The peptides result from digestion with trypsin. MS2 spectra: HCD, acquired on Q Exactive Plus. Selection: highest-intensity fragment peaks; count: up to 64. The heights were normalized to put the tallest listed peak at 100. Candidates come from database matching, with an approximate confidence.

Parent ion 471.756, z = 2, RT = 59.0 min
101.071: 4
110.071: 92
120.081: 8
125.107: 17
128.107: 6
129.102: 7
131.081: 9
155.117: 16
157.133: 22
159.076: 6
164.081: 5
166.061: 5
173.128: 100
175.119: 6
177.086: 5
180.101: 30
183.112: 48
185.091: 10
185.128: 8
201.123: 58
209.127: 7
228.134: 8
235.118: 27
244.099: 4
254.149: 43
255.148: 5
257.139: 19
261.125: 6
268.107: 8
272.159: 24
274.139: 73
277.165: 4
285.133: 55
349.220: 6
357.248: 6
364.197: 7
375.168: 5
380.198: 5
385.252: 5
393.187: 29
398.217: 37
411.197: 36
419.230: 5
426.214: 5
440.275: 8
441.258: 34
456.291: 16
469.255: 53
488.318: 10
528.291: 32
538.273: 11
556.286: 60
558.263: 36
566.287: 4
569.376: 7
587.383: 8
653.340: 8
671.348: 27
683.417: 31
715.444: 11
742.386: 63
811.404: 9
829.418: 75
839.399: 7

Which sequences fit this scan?
- LSAIFHPSA	99%

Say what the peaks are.
110.07 imm(H), 120.08 imm(F), 157.13 int(AI-28), 159.08 y2-18, 173.13 a2, 177.09 y2, 183.11 b2-18, 185.09 int(PS), 185.13 int(AI), 201.12 b2, 235.12 int(HP), 254.15 b3-18, 257.14 int(FH-28), 272.16 b3, 274.14 y3, 285.13 int(FH), 393.19 y4-18, 398.22 int(IFH), 411.20 y4, 419.23 int(SAIF), 469.26 int(AIFH), 558.26 y5, 653.34 y6-18, 671.35 y6, 742.39 y7, 811.40 y8-18, 829.42 y8

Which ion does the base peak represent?
Ion a2 is the peak at m/z 173.128: the first 2 residues (LS), charge 1+, minus CO.

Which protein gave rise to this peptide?
Uncharacterized protein (AXG93_3751s1060, A0A176W0X1), residues 112 to 120.

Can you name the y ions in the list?
y2, y3, y4, y5, y6, y7 and y8.